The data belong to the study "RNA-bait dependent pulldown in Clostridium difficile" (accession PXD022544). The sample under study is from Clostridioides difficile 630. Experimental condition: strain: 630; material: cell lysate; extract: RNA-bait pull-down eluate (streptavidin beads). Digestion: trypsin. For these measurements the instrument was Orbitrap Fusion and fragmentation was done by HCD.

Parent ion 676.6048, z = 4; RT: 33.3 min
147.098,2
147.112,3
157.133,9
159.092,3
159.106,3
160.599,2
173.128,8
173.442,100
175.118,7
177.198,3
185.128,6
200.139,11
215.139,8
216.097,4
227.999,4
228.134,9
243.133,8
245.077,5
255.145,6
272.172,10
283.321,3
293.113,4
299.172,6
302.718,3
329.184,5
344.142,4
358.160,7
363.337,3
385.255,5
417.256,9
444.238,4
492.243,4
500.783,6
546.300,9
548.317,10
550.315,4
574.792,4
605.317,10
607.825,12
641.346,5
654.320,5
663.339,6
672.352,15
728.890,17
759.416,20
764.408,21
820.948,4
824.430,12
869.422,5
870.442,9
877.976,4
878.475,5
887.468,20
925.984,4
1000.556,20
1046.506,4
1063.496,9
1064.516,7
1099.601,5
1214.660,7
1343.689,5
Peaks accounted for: y13++ 764.408, y6 759.416, y7 887.468, y8 1000.556, y12++ 728.890, y11++ 672.352, y10++ 607.825, b2 200.139, b5 605.317, b9 1063.496, y3 417.256, y4 546.300, internal IN 228.134, internal IA-CO 157.133, y7-NH3 870.442, internal LE 243.133, internal LE-CO 215.139, internal LED 358.160, y1 175.118, y10 1214.660, internal NIA 299.172, y11-H2O++ 663.339, internal IA 185.128, y8++ 500.783, b3 329.184, y15++ M+1 878.475, internal ED 245.077, y11 1343.689, y9 1099.601, y15++ 877.976, y9++ 550.315, y7++ 444.238, b4 492.243, internal NT 216.097, internal EY 293.113, y14++ 820.948, internal EDV 344.142
What it could be:
* AKEYINTENIALEDVLQNVEKNR: 99%
Monoisotopic mass: 2702.3875 Da | Precursor mass error: +1.0 ppm | Share of listed intensity explained: 60% | Bond coverage: 17 of 22 | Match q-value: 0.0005 | Source protein: Endonuclease MutS2 (mutS2, Q189Q3) | Protein positions: 508-530